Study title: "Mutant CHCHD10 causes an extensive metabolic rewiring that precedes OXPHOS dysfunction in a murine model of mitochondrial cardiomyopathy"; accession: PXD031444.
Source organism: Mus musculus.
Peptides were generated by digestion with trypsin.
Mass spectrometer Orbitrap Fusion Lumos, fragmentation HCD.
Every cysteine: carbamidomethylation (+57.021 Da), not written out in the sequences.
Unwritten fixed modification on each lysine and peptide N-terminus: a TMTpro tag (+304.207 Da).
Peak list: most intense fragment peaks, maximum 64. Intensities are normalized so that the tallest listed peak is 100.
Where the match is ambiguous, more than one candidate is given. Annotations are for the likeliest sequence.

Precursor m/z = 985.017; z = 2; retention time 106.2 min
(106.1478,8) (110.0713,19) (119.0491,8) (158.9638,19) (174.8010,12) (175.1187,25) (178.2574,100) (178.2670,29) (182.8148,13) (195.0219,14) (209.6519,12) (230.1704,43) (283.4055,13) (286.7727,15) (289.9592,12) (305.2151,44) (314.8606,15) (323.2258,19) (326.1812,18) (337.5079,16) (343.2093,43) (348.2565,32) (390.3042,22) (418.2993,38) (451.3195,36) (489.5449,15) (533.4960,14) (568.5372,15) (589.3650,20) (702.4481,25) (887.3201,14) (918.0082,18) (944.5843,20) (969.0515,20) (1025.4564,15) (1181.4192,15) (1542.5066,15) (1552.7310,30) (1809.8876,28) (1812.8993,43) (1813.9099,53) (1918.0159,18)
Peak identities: y1 = 175.1187 | y3 = 343.2093 | y8 = 1025.4564 | b1 = 418.2993 | b3 = 589.3650 | b4 = 702.4481 | b6 = 944.5843 | y3-NH3 = 326.1812 | a1 = 390.3042 | intact tag = 305.2151
Proposed sequence: LGNLLEMMYQEPAR
Posterior probability: 0.90
Also possible: n/a
Bond coverage: 6 of 13
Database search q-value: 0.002
Source protein: Deoxyguanosine kinase, mitochondrial (Dguok, Q9QX60)
Precursor neutral mass: 1968.019 Da